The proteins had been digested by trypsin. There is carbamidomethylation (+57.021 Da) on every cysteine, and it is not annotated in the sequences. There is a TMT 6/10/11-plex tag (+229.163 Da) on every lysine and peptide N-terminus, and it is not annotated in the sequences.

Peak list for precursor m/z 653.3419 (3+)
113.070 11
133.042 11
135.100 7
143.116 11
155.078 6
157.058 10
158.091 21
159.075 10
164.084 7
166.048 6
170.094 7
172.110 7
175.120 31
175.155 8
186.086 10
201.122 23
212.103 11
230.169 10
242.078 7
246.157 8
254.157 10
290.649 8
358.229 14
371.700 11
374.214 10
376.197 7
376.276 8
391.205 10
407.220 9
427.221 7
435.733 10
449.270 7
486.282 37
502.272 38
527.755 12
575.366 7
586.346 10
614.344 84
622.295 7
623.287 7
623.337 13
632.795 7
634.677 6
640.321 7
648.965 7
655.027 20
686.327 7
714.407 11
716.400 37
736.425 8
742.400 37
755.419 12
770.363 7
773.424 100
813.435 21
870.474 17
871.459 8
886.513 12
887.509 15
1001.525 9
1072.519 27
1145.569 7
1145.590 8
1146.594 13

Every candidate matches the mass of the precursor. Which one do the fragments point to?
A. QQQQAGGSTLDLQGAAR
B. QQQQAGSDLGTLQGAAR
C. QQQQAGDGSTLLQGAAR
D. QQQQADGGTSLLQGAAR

Choice B, QQQQAGSDLGTLQGAAR. b and y ions matched: 11 for A, 16 for B, 11 for C and 10 for D.

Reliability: near certain
Peak assignments: 158.091 is y1-NH3, 159.075 is internal GT, 175.120 is y1, 186.086 is internal QG, 230.169 is intact tag, 246.157 is y2, 358.229 is b1, 374.214 is y4, 486.282 is b2, 502.272 is y5, 586.346 is a3, 614.344 is b3, 714.407 is a4, 716.400 is y7, 742.400 is b4, 755.419 is y8-H2O, 773.424 is y8, 813.435 is b5, 870.474 is b6, 886.513 is y9, 1001.525 is y10, 1072.519 is b8, 1145.590 is y12